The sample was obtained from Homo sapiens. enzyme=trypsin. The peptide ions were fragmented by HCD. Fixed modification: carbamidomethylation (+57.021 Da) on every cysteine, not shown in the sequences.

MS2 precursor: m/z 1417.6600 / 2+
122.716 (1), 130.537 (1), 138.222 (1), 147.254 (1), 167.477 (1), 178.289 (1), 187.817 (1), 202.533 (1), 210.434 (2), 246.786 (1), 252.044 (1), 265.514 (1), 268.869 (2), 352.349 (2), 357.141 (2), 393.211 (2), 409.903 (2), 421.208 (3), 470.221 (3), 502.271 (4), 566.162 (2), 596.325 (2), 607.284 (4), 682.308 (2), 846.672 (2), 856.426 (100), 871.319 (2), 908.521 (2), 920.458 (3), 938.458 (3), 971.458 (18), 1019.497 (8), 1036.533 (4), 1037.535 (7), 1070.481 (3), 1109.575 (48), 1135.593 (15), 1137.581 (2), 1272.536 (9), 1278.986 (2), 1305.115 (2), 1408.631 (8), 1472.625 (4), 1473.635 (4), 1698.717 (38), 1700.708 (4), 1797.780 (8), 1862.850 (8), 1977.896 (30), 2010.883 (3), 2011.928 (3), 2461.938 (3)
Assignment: [+42.0106]-GEPLWAQNVVPEAEGEDDPAGEAQAGR
Probability: 0.90
Mods: acetylation on the N-terminus
Monoisotopic mass: 2833.2791 Da
Share of listed intensity explained: 54%
Source protein: RCC1 domain-containing protein 1 (RCCD1, A6NED2)
Position in protein: 107-133
Organism: Homo sapiens
Stretches of unproven order: G1-Q7, N8-V9, P11-E12, A13-E14, G15-D17, P19-E22, A23-R27
Labelled peaks: b4-H2O at 421.208 | y5 at 502.271 | b5-H2O at 607.284 | y9 at 856.426 | y10 at 971.458 | b9-H2O at 1019.497 | y13 at 1272.536 | precursor-H2O^2+ at 1408.631 | y15 at 1472.625 | y15 M+1 at 1473.635 | y17 at 1698.717 | y18 at 1797.780 | y20 at 2010.883